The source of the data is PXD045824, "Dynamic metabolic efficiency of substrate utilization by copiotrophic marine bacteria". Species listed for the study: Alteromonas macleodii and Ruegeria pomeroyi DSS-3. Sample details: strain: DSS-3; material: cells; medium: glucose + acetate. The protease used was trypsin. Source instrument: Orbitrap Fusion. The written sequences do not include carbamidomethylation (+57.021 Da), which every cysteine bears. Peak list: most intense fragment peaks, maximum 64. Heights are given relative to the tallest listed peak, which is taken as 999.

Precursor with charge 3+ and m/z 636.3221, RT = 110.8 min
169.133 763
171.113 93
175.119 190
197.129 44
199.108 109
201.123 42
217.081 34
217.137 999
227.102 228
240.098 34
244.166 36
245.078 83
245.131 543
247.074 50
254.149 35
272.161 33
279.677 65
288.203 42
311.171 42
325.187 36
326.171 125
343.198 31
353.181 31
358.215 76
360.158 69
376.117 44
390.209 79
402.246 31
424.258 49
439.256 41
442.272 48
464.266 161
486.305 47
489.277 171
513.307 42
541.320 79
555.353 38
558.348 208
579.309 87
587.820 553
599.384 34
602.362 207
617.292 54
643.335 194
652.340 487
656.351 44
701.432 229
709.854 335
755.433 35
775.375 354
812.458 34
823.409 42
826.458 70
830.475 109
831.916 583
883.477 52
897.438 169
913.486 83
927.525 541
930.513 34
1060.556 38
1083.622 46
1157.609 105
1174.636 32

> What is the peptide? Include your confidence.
{"IMLMDEPFSGLDNRLR": "99%"}

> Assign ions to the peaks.
175.119: y1
288.203: y2
558.348: y4
279.677: y4^2
930.513: y8
1174.636: y10
587.820: y10^2
652.340: y11^2
709.854: y12^2
775.375: y13^2
831.916: y14^2
897.438: y15^2
245.131: b2
358.215: b3
541.320: y4-NH3
656.351: y5-NH3
826.458: y7-NH3
913.486: y8-NH3
1060.556: y9-NH3
1157.609: y10-NH3
579.309: y10-NH3^2
643.335: y11-H2O^2
823.409: y14-NH3^2
217.137: a2
199.108: int(EP-CO)
217.081: int(DE-CO)
227.102: int(EP)
245.078: int(DE)
247.074: int(MD)
360.158: int(LMD)
376.117: int(MDE)
617.292: int(PFSGLD)
Apparently also in the isolation window: AVISALAEAGVPEVIVTNR, charge 3, m/z 637.03; its peaks: b2 171.113, y3 390.209, y4 489.277, b6 555.353, y5 602.362, y6 701.432, b8 755.433, y7 830.475, y8 927.525, y10 1083.622